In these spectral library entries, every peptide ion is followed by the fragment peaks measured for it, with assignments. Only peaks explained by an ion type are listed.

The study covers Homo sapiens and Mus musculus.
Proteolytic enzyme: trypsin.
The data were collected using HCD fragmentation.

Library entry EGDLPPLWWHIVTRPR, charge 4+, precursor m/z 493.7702
861.506, 38 "y7-NH3" | 779.446, 118 "y12++" | 741.474, 77 "y6" | 730.917, 1000 "y11++" | 724.451, 32 "y6-NH3"
722.403, 81 "y11-NH3++" | 682.392, 446 "y10++" | 673.873, 41 "y10-NH3++" | 628.388, 76 "y5" | 625.849, 771 "y9++"
617.338, 37 "y9-NH3++" | 532.809, 375 "y8++" | 529.320, 33 "y4" | 524.291, 34 "y8-NH3++" | 519.965, 937 "y12+++"
487.948, 427 "y11+++ iso1" | 487.614, 412 "y11+++" | 455.265, 41 "y10+++" | 439.769, 208 "y7++" | 431.257, 38 "y7-NH3++"
417.569, 34 "y9+++" | 397.226, 46 "internal PLW" | 371.240, 99 "y6++" | 308.198, 52 "internal LPP" | 302.098, 96 "b3"
284.088, 212 "b3-H2O" | 272.172, 51 "y2" | 213.162, 56 "internal IV" | 211.144, 143 "internal LP" | 201.123, 136 "internal VT"
183.149, 287 "internal LP-CO" | 183.114, 32 "internal VT-H2O" | 175.119, 54 "y1" | 169.061, 103 "b2-H2O" | 159.091, 167 "Imm-W"
159.078, 42 "a2" | 157.109, 34 "y1-H2O" | 110.071, 131 "Imm-H"
Assignment confidence: confident